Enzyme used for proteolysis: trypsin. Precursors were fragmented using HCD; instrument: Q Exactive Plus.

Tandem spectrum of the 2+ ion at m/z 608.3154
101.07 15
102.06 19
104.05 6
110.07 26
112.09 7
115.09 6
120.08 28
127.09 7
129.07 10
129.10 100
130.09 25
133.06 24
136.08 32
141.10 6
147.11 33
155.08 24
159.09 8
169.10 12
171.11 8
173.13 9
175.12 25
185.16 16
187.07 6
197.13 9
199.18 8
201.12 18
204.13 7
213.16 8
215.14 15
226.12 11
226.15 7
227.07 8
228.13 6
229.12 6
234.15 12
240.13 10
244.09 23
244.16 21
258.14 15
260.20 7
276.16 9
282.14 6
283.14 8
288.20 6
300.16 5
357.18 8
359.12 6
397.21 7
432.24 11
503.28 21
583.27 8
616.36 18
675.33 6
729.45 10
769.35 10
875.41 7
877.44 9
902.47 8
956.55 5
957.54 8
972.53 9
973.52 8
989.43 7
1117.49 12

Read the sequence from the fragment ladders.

For precursor m/z 608.3154 and charge 2+: neutral mass 1214.616 Da.

y series from the C-terminal end, starting value H2O + H+ (19.018):
y1 147.11: +128.09 = K
y2 276.16: +129.05 = E
y4 432.24: +156.08 = a gap, perhaps G + V
y5 503.28: +71.04 = A
y6 616.36: +113.08 = L/I
y7 729.45: +113.09 = L/I
y9 972.53: +243.08 = a gap, perhaps D + Q, or E + N
From the last y ion up to MH+: 243.09 = a gap, perhaps D + Q, or E + N, or G + W

b ladder (N-terminus first), start = proton (1.007):
b2 244.09: +243.08 = a gap, perhaps D + Q, or E + N, or G + W
b3 359.12: +115.03 = D

Between the cleavages of b 359.12 and y 729.45, by the precursor mass: 128.06 = Q

The steps fix [243.08 Da]DQLLA[156.08 Da]EK, where a mass stands for residues that they leave open. Leu and Ile weigh the same, so both are written L.

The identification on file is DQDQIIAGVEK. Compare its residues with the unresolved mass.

DQ accounts for the 243.08 gap (calc. 243.086).
GV accounts for the 156.08 gap (calc. 156.090).
Peptide mass: 1214.614 Da (calculated).

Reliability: 0.99
Annotation: {"y1": 147.11, "y2": 276.16, "y4": 432.24, "y5": 503.28, "y6": 616.36, "y7": 729.45, "y9": 972.53, "b2": 244.09, "b3": 359.12, "y1-18": 129.10, "y1-17": 130.09, "y2-18": 258.14, "b2-17": 227.07, "int AGV": 228.13, "int DQI": 357.18, "imm. Q": 101.07, "imm. E": 102.06}